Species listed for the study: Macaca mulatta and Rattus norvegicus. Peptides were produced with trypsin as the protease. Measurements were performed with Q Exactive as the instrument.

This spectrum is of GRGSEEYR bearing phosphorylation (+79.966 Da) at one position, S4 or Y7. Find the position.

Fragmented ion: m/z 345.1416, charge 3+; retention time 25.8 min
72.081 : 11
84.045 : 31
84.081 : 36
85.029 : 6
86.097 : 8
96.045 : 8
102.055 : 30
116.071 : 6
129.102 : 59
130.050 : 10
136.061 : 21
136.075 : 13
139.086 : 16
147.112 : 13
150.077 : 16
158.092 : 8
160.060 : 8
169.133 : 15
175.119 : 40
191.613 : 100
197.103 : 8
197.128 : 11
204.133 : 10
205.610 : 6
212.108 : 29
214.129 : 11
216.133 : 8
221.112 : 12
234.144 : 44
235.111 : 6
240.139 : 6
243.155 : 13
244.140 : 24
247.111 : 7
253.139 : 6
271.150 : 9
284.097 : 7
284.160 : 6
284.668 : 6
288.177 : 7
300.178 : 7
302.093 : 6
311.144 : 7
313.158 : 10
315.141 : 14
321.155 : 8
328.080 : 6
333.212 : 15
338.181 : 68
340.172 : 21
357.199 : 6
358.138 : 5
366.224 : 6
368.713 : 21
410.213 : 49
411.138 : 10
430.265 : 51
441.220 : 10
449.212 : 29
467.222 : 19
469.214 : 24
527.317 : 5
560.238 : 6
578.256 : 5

Ion evidence (b5^2 at 284.097, y2 at 338.181 and y3 at 467.222) fits S4, not Y7. The answer is S4, corresponding to GRGS[Phospho]EEYR.

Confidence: 0.99
Interpreted peaks: y1 at 175.119, y2 at 338.181, y3 at 467.222, b2 at 214.129, b3 at 271.150, b5^2 at 284.097, y1-NH3 at 158.092, y2-NH3 at 321.155, y3-H2O at 449.212, y4-H2O at 578.256, b2-NH3 at 197.103, b3-H2O at 253.139, b4-H3PO4 at 340.172, b5-H3PO4 at 469.214, b5-H3PO4^2 at 235.111, a3 at 243.155, Imm-E-H2O at 84.045, Imm-E at 102.055, Imm-Y at 136.075